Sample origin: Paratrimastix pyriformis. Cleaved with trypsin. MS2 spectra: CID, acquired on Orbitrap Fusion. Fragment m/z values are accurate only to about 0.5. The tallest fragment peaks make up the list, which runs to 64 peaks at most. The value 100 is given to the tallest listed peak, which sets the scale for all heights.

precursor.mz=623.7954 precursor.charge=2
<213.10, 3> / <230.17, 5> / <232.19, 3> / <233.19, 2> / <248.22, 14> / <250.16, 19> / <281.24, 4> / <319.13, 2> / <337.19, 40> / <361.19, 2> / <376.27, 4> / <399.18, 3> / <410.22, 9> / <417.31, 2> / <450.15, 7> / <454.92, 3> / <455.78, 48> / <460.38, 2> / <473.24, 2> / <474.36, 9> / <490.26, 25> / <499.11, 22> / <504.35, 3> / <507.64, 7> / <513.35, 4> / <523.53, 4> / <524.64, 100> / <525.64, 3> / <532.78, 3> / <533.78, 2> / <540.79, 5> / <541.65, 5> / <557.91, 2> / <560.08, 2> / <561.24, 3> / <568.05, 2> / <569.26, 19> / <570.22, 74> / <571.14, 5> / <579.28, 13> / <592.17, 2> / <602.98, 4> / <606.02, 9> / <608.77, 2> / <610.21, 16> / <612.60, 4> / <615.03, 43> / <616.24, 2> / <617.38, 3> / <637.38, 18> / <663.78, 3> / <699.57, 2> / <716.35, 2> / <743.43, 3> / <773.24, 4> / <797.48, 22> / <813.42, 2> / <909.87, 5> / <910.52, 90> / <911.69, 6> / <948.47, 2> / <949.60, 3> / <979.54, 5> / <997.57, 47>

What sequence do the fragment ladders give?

The neutral mass is 1245.576 Da for the 2+ precursor at m/z 623.7954.

Starting from water plus a proton (19.018), the y series reads from the C-terminus:
y2 250.16: +231.14 = maybe A + C(+57.02); order not shown
y3 337.19: +87.03 = S
y5 610.21: +273.02 = maybe C(+57.02) + L/I, or S + W; order not shown
Last y -> MH+ (whole peptide): 636.37 = an unassigned stretch

With a proton (1.007) as the starting point, the b ladder from the N-terminus reads:
b1 361.19: +360.18 = M with the terminal +229.16
b2 474.36: +113.17 = L/I
b3 637.38: +163.02 = Y
b4 797.48: +160.10 = C(+57.02)
b5 910.52: +113.04 = L/I
b6 997.57: +87.05 = S
Gap from the last b ion to MH+ - H2O: 231.00 = maybe A + C(+57.02); order not shown

Partial sequence: (+229.16)-MLYC(+57.02)LS{231.14}. Any L could be I.

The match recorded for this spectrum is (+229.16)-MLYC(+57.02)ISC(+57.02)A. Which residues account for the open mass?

- C(+57.02)A: calculated 231.068, observed 231.14
The peptide's calculated mass is 1245.576 Da.

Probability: 99%
Matched peaks:
mz,ion
232.19,y2-H2O
250.16,y2
319.13,y3-H2O
337.19,y3
361.19,b1
474.36,b2
610.21,y5
615.03,precursor-H2O++
637.38,b3
797.48,b4
910.52,b5
911.69,b5 M+1
979.54,b6-H2O
997.57,b6